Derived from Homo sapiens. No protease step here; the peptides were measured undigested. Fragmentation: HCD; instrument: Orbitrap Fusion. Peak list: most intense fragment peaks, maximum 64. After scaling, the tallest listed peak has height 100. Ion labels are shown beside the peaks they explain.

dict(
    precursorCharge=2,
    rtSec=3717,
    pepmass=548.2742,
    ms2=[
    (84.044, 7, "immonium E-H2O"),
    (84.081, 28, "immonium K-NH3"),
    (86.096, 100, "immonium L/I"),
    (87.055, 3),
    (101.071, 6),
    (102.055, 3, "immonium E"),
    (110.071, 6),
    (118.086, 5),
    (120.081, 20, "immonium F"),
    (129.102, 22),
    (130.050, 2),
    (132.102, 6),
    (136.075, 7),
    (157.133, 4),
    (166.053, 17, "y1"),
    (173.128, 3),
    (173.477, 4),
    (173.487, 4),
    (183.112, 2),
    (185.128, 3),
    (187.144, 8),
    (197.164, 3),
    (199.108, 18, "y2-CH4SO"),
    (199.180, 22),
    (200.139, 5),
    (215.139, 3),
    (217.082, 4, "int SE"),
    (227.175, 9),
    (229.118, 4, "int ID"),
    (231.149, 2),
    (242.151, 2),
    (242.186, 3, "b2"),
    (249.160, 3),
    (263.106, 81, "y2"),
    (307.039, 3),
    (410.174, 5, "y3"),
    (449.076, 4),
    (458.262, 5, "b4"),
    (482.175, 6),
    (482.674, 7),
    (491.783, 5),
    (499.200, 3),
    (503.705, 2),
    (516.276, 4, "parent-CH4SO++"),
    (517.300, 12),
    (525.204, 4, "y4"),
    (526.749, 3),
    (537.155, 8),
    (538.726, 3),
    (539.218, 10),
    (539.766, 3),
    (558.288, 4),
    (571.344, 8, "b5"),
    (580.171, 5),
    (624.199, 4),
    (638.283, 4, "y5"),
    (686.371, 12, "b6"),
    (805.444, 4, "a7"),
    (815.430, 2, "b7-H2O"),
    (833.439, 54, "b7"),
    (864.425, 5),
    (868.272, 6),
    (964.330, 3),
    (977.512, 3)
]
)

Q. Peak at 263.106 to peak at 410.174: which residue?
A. Gap of 147.068 observed, consistent with residue mass 147.068 for phenylalanine (F).

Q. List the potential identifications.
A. KLSEIDFPM[+15.9949] (confidence 0.99)

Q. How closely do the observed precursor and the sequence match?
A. Referenced to the computed m/z of 548.2732, the error is +1.9 ppm.

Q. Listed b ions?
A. b2, b4, b5, b6 and b7.

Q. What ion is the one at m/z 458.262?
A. Peak at m/z 458.262, assigned b4: the first 4 residues (KLSE), charge 1+.